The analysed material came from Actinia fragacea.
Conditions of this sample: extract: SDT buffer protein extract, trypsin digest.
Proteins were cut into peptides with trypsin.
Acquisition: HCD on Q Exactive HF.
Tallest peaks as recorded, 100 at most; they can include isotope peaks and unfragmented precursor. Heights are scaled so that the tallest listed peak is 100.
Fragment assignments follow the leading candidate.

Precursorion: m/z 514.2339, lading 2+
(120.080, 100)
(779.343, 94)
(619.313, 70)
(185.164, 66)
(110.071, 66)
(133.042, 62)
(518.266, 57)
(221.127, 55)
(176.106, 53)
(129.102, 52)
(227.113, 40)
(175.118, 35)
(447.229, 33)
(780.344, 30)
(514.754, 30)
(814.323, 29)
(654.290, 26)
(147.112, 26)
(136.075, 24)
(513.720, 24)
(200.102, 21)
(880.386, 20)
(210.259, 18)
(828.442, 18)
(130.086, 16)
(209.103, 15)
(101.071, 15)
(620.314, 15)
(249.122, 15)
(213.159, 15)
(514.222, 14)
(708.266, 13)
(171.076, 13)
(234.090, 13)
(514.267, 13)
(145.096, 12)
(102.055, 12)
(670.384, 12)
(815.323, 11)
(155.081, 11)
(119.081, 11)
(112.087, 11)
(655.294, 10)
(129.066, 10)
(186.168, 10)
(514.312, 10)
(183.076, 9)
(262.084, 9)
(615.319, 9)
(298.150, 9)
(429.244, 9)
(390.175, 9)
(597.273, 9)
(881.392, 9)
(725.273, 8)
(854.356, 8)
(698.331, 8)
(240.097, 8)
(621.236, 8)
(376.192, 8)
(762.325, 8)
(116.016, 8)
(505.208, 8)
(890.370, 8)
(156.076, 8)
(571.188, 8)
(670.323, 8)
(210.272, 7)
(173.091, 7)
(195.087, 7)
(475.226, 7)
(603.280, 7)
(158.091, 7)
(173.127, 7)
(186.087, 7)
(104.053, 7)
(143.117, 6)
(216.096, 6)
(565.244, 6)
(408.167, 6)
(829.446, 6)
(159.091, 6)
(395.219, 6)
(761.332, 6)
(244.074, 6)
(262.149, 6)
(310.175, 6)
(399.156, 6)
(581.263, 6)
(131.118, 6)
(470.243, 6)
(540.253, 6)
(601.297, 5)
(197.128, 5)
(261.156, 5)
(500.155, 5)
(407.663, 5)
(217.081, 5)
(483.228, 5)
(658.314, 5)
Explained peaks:
y1 +R 175.12
y2 +S 262.15
y3 +N 376.19
y4 +A 447.23
y5 +A 518.27
y6 +T 619.31
y7 +C[Carbamidomethyl] 779.34
y7(2+) 390.18
y8 +T 880.39
b2 +FT 249.12
y1-NH3 158.09
y6-H2O 601.30
y7-H2O 761.33
a2 221.13
immonium R-NH3 112.09
immonium F 120.08
immonium C(cam) 133.04
y6+i 620.31
y7+i 780.34
y8+i 881.39
Plausible peptides:
1. FTC[Carbamidomethyl]TAANSR 99%
Modifications: carbamidomethylation on C3 | Elemental formula: C41H66N14O15S | Precursor mass error: -2.0 ppm | Intensity explained: 38% | Bonds covered: 8 of 8 | Precursor neutral mass: 1026.453 Da | Peptide ends: one end was not made by the enzyme | Order not fixed by the main ion series: none